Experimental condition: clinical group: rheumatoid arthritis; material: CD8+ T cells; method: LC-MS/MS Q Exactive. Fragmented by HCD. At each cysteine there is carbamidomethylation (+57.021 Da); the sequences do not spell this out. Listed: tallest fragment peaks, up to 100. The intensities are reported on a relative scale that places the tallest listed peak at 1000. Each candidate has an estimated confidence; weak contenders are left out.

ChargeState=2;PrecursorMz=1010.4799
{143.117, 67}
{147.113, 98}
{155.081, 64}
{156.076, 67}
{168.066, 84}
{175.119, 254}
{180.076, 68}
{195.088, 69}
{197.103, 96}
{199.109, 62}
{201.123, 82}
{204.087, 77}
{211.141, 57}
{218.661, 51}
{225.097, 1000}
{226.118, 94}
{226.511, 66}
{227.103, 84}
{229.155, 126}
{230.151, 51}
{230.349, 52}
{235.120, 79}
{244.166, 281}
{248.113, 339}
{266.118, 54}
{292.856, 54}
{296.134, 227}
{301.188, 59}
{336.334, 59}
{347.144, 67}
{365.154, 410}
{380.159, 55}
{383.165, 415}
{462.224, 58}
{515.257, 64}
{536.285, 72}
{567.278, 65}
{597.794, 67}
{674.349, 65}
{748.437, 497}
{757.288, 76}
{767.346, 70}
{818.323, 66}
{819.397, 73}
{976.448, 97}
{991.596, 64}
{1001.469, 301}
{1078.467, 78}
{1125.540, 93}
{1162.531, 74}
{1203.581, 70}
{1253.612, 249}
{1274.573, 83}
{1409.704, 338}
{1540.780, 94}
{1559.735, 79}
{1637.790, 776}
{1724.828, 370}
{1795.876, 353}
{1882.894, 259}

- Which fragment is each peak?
  536.285 y(4), 748.437 y(6) +IV, 1125.540 y(9) +DFD, 1253.612 y(10) +Q, 1409.704 y(12) +GV, 1637.790 y(14) +PM, 819.397 y(14)++, 1724.828 y(15) +S, 1795.876 y(16) +A, 1882.894 y(17) +S, 225.097 b(2) +HS, 296.134 b(3) +A, 383.165 b(4) +S, 767.346 b(8), 365.154 b(4)-H2O, 197.103 a(2), 1001.469 precursor-H2O++

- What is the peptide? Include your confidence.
  HSASPMGVQDFDIVRDVF (0.99)

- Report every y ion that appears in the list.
  y4, y6, y9, y10, y12, y14, y15, y16 and y17.

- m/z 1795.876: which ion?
  m/z 1795.876 is labelled y(16), which refers to the last 16 residues (ASPMGVQDFDIVRDVF), charge 1+.